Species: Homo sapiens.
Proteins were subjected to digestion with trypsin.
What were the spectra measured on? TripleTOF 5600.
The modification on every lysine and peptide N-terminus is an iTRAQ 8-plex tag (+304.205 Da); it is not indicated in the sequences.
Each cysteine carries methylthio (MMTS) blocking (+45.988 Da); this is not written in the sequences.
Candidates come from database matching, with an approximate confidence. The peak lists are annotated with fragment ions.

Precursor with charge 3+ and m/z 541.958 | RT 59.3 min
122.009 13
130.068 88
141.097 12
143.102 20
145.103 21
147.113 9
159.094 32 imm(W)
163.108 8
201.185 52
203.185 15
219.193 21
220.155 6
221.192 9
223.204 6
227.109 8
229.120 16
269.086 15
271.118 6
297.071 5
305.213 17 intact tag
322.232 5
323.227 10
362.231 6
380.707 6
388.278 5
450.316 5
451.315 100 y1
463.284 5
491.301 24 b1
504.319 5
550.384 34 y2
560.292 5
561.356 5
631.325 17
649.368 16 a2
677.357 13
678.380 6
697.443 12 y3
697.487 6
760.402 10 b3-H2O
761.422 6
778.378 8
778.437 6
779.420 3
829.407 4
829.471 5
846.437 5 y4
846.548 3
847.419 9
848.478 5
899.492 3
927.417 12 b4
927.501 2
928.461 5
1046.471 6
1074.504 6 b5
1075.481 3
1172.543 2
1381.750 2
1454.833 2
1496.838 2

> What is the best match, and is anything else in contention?
1) WWTCFVK (prob. 99%)

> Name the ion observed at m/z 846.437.
The identity of the m/z 846.437 peak is y4: the last 4 residues (CFVK), charge 1+.